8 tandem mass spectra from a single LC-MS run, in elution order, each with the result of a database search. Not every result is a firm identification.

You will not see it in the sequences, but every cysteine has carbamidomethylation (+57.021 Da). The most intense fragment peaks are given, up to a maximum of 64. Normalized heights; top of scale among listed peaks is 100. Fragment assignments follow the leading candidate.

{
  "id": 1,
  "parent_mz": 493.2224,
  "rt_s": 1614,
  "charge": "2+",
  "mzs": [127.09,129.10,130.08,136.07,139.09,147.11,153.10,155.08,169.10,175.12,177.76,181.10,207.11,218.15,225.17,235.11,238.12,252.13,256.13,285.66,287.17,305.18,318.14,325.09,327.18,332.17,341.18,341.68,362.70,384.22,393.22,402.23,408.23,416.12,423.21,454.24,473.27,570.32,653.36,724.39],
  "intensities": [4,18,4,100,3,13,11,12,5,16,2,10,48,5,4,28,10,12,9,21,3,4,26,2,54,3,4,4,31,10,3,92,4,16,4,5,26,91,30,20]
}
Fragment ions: {"immonium Y": 136.07, "y4": 402.23, "y6": 570.32, "y7-H3PO4^2": 327.18, "a2": 207.11, "y8-H3PO4^2": 362.70, "y7-H3PO4": 653.36, "b2": 235.11, "b3-H3PO4": 318.14, "y5": 473.27, "y6^2": 285.66, "y8-H3PO4": 724.39, "y1-H2O": 129.10, "b3": 416.12, "y1": 147.11, "internal APS-H2O": 238.12, "y4-H2O": 384.22, "internal APS": 256.13, "y2": 218.15, "internal PA": 169.10, "y1-NH3": 130.08, "y3": 305.18, "y3-H2O": 287.17}
Candidates:
- YAT[+79.9663]PAPSAK, confident, 99%

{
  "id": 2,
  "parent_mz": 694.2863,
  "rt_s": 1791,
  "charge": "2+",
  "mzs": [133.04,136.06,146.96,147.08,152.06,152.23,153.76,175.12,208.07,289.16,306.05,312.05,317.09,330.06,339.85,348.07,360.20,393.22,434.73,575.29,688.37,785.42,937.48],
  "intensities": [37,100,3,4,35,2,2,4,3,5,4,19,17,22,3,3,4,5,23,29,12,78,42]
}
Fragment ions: {"y7": 785.42, "immonium C(cam)": 133.04, "y5": 575.29, "y8-H3PO4^2": 434.73, "b3-H2O": 317.09, "y6": 688.37, "y2": 289.16, "y7^2": 393.22, "y1": 175.12, "y3": 360.20, "a2": 147.08}
Candidates:
- SSCST[+79.9663]PLSQANR, leaning, 80%
- SSCS[+79.9663]TPLSQANR, doubtful, 10%
- SS[+79.9663]CSTPLSQANR, doubtful, 5%
Too few site-determining ions to place the modification firmly.

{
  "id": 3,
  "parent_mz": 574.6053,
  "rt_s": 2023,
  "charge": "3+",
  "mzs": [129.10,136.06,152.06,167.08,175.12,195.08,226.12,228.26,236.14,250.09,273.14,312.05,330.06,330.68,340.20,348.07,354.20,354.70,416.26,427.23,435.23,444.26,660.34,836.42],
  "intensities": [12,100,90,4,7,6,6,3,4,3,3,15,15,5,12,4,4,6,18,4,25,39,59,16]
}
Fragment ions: {"y5": 660.34, "b4": 444.26, "y3": 435.23, "a4": 416.26, "b8-H3PO4": 836.42, "y1": 175.12, "y5^2": 330.68, "b7-H3PO4^2": 354.20, "b4-NH3": 427.23}
Candidates:
- RTSVPS[+79.9663]PEQPQPYR, fairly confident, 90%

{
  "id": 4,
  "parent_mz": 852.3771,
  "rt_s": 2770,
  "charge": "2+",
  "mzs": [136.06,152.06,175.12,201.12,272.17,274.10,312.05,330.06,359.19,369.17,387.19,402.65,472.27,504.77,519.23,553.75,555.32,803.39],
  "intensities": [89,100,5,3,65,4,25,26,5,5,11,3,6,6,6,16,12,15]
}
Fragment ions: {"y2": 272.17, "y9-H3PO4^2": 553.75, "prec-H3PO4^2": 803.39, "b4": 387.19, "y1": 175.12, "a4": 359.19, "b4-H2O": 369.17, "internal SEG": 274.10, "b2": 201.12}
Candidates:
- ISEGLPT[+79.9663]PTKM[+15.9949]T[+79.9663]PR, leaning, 70%
- ISEGLPTPT[+79.9663]KM[+15.9949]T[+79.9663]PR, doubtful, 10%
- ISEGLPT[+79.9663]PT[+79.9663]KM[+15.9949]TPR, doubtful, 5%
Too few site-determining ions to place the modification firmly.

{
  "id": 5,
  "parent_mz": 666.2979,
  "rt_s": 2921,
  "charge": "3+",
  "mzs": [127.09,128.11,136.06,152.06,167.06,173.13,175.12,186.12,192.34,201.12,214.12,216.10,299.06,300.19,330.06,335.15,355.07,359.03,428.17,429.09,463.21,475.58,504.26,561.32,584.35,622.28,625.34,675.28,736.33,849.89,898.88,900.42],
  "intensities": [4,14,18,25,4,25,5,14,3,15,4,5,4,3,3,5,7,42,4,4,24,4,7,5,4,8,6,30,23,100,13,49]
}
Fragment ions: {"y15-H3PO4^2": 849.89, "y16-H3PO4^2": 900.42, "y5": 675.28, "a2": 173.13, "y3": 463.21, "y12-H3PO4^2": 736.33, "b2": 201.12, "y15^2": 898.88, "y10-H3PO4^2": 622.28, "y1": 175.12, "internal TGG": 216.10, "y2": 335.15}
Candidates:
- VTGGLLDRLDDS[+79.9663]PDQCR, confident, 99%

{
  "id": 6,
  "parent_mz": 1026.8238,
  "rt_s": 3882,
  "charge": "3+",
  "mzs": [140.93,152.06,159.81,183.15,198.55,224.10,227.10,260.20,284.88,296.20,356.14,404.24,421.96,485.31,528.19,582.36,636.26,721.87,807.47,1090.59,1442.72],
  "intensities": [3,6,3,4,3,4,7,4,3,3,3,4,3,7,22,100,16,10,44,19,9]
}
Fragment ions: {"y5": 582.36, "y7": 807.47, "internal PEEGD": 528.19, "y10": 1090.59, "y14-H3PO4^2": 721.87, "y14-H3PO4": 1442.72, "y4": 485.31, "internal PE": 227.10, "y2": 260.20, "y7^2": 404.24, "b3-H2O": 296.20}
Candidates:
- LSLTSDPEEGDPLALGPES[+79.9663]PGEPQPPQLK, tentative, 60%

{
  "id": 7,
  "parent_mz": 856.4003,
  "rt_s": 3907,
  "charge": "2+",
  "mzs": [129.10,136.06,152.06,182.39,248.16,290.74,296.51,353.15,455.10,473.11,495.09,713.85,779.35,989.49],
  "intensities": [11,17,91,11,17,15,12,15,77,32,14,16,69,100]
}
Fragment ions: {"y8": 989.49, "y6": 779.35, "y2": 248.16, "y1-H2O": 129.10}
Candidates:
- GLLSQGS[+79.9663]PLSWEETK, tentative, 40%
- GLLS[+79.9663]QGSPLSWEETK, doubtful, 20%
Too few site-determining ions to place the modification firmly.

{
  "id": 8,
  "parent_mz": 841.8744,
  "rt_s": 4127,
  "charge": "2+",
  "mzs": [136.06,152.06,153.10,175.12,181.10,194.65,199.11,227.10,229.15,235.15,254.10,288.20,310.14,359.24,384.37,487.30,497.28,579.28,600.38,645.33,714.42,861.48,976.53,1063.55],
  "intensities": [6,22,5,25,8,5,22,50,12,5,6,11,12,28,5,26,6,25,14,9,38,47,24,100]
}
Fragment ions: {"y9": 1063.55, "internal PE": 227.10, "y7": 861.48, "y6": 714.42, "y3": 359.24, "y4": 487.30, "y1": 175.12, "y8": 976.53, "internal PE-CO": 199.11, "y5": 600.38, "y2": 288.20, "y11^2": 645.33}
Candidates:
- [-17.0265]-QTT[+79.9663]PESDFNLQALR, leaning, 80%
- [-17.0265]-QT[+79.9663]TPESDFNLQALR, doubtful, 20%
Too few site-determining ions to place the modification firmly.

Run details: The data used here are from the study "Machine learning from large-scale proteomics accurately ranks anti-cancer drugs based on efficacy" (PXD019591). The specimen is from Homo sapiens. The sample: material: cancer cell line. Protein digestion was performed with trypsin. The measurements were made on Q Exactive Plus.